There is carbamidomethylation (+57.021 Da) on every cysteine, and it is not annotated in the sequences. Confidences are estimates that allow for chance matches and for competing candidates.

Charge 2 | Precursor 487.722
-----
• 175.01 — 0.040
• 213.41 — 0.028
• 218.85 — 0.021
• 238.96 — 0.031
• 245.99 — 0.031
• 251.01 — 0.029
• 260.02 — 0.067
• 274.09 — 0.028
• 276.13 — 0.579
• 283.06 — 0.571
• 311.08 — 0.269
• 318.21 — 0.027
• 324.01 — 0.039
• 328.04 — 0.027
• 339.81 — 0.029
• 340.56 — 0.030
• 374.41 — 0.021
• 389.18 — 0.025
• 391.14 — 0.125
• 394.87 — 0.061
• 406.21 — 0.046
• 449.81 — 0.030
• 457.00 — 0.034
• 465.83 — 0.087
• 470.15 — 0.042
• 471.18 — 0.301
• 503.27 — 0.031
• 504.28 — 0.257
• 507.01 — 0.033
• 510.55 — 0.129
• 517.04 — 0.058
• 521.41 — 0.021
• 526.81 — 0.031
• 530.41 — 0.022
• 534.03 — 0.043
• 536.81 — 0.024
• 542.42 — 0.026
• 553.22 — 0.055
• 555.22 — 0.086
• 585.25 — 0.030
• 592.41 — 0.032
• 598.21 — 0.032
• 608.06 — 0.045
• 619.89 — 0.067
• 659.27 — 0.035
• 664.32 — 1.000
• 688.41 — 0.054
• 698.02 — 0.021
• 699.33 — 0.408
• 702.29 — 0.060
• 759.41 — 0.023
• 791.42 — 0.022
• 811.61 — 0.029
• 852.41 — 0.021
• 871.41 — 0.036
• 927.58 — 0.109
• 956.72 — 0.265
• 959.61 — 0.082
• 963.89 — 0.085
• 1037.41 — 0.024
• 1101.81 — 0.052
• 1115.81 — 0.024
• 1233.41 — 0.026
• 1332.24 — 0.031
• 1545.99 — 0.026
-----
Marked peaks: y1 at 175.01 | y2 at 276.13 | a2 at 283.06 | b2 at 311.08 | y3 at 391.14 | y6(2+) at 406.21 | b3 at 471.18 | y4 at 504.28 | y5 at 664.32 | b5 at 699.33
Proposed sequence: YFCLDTR (high)
PTMs: only the fixed ones
Chemical formula: C43H63N11O13S
Theoretical neutral mass: 973.4328 Da
Explained intensity: 59%
Bond coverage: 6 of 6
Taxon: Desulfonema magnum
Measured neutral mass: 973.429 Da

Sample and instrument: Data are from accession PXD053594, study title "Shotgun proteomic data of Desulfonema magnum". The sample was sourced from Desulfonema magnum str. Montpellier. Conditions of this sample: material: cells; medium: benzoate; extract: whole-cell lysate, in-solution tryptic digest (shotgun). The proteins underwent trypsin digestion. The mass spectrometer was Bruker Daltonics amaZon series. Fragment masses are of low resolution, good to about 0.5 m/z.